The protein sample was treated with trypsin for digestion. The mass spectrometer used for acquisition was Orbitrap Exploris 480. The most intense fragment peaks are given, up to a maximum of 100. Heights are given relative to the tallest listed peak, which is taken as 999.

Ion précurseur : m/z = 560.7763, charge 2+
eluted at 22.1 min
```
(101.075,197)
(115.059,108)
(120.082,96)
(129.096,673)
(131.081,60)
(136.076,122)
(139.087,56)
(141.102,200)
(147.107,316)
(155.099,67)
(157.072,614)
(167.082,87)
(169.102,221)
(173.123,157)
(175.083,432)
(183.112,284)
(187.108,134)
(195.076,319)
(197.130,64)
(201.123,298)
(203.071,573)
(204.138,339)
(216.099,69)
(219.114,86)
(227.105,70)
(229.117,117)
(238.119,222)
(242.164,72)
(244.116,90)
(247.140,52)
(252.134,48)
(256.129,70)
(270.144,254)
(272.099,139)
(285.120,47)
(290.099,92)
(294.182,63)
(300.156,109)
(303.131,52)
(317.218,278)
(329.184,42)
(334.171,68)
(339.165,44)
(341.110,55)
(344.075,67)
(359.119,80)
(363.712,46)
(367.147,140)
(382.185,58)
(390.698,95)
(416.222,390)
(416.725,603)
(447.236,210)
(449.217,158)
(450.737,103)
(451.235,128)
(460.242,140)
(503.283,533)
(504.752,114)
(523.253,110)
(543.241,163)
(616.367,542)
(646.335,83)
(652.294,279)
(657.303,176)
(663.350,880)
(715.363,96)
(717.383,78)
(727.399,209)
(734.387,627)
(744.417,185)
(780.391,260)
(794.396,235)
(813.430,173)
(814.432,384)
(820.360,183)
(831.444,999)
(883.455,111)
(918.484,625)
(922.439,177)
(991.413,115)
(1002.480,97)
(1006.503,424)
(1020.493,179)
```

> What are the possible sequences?
SDSSQLGELGK
Match confidence: 0.99

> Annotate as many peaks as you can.
y2-17 = 187.11; y2 = 204.14; SSQ-18 internal = 285.12; b3 = 290.10; LGE internal = 300.16; SSQ internal = 303.13; y3 = 317.22; SQL internal = 329.18; b4-18 = 359.12; y7-18^2 = 363.71; y9-18^2 = 450.74; y9-17^2 = 451.24; y5 = 503.28; y6 = 616.37; y7-17 = 727.40; y7 = 744.42; y8-17 = 814.43; y8 = 831.44; y9 = 918.48